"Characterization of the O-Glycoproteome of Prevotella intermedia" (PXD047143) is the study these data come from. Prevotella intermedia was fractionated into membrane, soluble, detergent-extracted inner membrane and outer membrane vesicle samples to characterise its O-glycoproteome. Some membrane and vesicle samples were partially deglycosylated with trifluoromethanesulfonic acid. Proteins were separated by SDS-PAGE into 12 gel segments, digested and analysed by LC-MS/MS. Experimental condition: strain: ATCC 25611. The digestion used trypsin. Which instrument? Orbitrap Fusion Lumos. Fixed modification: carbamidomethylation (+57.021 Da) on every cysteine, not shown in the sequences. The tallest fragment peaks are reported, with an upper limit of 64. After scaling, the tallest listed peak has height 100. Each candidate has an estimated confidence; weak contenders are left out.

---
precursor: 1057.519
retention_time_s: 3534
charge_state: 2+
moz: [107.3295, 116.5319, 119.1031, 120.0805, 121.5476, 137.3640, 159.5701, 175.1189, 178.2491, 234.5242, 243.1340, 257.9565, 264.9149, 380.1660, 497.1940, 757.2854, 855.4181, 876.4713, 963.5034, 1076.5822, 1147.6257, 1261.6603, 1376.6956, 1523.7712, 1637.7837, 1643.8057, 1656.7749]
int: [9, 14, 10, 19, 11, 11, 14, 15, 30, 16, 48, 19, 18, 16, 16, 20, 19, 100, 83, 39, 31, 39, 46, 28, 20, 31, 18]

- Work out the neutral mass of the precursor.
  A neutral mass of 2113.023 Da follows from (m/z − 1.00728) × 2.

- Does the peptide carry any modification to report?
  The answer is no.

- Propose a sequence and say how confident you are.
  FVTENFDNALSPWGFLTR, 99%

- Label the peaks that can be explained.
  y1 (175.1189) | y7 (876.4713) | y8 (963.5034) | y9 (1076.5822) | y10 (1147.6257) | y11 (1261.6603) | y12 (1376.6956) | y13 (1523.7712) | F immonium (120.0805)

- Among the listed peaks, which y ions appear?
  y1, y7, y8, y9, y10, y11, y12 and y13.

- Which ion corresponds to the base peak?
  For m/z 876.4713, the assignment is y7: the last 7 residues (PWGFLTR), charge 1+.